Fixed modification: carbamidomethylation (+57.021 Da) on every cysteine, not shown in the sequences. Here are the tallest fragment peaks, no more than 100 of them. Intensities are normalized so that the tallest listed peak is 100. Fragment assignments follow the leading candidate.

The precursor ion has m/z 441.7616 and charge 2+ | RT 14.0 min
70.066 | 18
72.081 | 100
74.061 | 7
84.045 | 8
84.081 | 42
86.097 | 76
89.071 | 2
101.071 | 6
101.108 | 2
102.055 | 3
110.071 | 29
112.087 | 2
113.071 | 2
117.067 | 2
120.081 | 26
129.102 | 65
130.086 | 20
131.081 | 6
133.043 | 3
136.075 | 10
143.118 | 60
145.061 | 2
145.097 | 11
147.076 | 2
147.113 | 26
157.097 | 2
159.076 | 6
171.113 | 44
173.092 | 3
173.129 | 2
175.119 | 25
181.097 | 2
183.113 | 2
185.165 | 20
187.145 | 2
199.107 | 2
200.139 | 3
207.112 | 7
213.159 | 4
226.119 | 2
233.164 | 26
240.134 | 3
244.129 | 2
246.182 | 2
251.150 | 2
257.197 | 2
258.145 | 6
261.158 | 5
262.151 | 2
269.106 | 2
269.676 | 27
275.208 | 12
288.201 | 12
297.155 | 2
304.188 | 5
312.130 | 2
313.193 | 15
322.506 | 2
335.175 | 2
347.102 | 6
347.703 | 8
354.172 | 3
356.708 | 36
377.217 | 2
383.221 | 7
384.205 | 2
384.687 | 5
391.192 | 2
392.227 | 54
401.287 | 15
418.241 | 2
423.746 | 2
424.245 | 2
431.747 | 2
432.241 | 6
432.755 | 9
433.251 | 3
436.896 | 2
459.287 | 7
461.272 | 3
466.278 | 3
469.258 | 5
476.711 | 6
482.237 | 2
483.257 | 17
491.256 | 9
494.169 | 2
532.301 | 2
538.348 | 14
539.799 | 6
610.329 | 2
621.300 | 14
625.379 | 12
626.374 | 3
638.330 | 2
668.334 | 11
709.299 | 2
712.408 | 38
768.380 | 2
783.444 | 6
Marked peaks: 175.119: y1 +R | 288.201: y2 +I | 401.287: y3 +I | 538.348: y4 +H | 269.676: y4^2 | 625.379: y5 +S | 313.193: y5^2 | 712.408: y6 +S | 356.708: y6^2 | 783.444: y7 +A | 392.227: y7^2 | 171.113: b2 +VA | 258.145: b3 +S | 482.237: b5 +SH | 304.188: y5-18^2 | 347.703: y6-18^2 | 383.221: y7-18^2 | 240.134: b3-18 | 143.118: a2 | 432.755: prec-18^2 | 433.251: prec-17^2 | 131.081: int(AS-28) | 159.076: int(AS) | 251.150: int(HI) | 312.130: int(SSH) | 72.081: imm. V | 86.097: imm. L/I | 110.071: imm. H | 112.087: imm. R-17
Top hit: VASSHIIR (99%)
Chemical formula: C38H67N13O11
Bonds covered: 7 of 7
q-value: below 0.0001
Observed mass: 881.509 Da

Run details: Material from Nasonia vitripennis was analysed. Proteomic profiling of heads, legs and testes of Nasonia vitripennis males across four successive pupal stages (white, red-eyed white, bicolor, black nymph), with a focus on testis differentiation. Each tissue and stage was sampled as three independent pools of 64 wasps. Proteins were proteolysed with trypsin. The data come from Q Exactive HF.